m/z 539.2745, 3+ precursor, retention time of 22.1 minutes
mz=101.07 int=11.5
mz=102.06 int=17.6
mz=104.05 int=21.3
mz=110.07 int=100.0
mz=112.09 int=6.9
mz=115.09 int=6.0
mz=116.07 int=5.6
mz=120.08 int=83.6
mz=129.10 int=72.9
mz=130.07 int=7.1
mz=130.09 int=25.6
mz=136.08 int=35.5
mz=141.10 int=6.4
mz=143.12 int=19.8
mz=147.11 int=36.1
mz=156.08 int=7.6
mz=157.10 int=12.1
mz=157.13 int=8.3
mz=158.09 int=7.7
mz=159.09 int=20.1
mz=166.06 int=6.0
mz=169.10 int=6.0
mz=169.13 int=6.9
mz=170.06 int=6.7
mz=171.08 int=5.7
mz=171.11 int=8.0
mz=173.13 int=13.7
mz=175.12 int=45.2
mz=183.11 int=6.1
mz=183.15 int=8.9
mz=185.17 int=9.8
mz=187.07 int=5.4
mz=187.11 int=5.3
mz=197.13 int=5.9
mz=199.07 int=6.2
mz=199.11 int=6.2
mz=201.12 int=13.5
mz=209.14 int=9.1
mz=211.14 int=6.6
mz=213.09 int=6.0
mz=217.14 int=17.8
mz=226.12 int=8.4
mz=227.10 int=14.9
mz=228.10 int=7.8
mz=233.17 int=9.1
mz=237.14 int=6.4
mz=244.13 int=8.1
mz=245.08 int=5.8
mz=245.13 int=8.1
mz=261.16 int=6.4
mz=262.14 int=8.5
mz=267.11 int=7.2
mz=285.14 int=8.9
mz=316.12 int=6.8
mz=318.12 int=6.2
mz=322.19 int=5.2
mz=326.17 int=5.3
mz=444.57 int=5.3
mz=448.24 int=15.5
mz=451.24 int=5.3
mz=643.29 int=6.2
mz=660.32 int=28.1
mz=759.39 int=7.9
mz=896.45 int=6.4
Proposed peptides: {"VGSTVEFHVPDIC(cam)R": "99%"}
Elemental formula: C70H110N20O22S; Theoretical neutral mass: 1614.7824 Da; Error: +11.9 ppm; Species: Clonorchis sinensis
Matched peaks:
175.12 → y(1)
448.24 → y(3)
660.32 → y(5)
759.39 → y(6)
896.45 → y(7)
157.10 → b(2)
244.13 → b(3)
158.09 → y(1)-17
318.12 → y(2)-17
643.29 → y(5)-17
226.12 → b(3)-18
129.10 → a(2)
169.13 → internal VP-28
173.13 → internal TV-28
183.11 → internal TV-18
197.13 → internal VP
201.12 → internal TV
209.14 → internal HV-28
213.09 → internal PD
237.14 → internal HV
285.14 → internal FH
326.17 → internal PDI
102.06 → imm. E
110.07 → imm. H
112.09 → imm. R-17
120.08 → imm. F

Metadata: Species in the dataset: Rattus norvegicus and Clonorchis sinensis. The sample: time: adult stage. Digestion was done with trypsin. The instrument used was LTQ Orbitrap Elite.